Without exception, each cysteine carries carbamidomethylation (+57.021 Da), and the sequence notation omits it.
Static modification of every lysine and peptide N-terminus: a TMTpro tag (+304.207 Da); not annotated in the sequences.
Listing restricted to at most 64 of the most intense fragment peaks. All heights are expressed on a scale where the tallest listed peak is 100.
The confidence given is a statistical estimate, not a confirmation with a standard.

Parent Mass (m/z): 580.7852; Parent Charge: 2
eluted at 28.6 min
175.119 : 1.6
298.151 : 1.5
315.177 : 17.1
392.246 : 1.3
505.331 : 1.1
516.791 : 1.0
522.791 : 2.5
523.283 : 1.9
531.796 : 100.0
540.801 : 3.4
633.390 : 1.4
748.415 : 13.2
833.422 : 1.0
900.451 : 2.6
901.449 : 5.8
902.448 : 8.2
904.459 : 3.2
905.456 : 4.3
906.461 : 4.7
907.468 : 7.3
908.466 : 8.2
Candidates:
#1 SLQDGT[Phospho]R: possible
#2 SLQDAS[Phospho]R: unlikely
Another sequence also explains some of the peaks.
Annotated peaks (top candidate): prec-H3PO4^2 = 531.80, y3-H3PO4 = 315.18, b4 = 748.42, y1 = 175.12, b3 = 633.39, b1 = 392.25, b2 = 505.33

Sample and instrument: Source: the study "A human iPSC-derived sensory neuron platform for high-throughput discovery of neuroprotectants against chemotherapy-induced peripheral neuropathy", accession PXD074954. Species of origin: Homo sapiens. Recorded for this sample: run type: fraction series; extract: Fe-NTA phosphopeptide enrichment; fraction: 21. The digest was prepared with trypsin. Note that the data were acquired on Orbitrap Ascend with HCD fragmentation.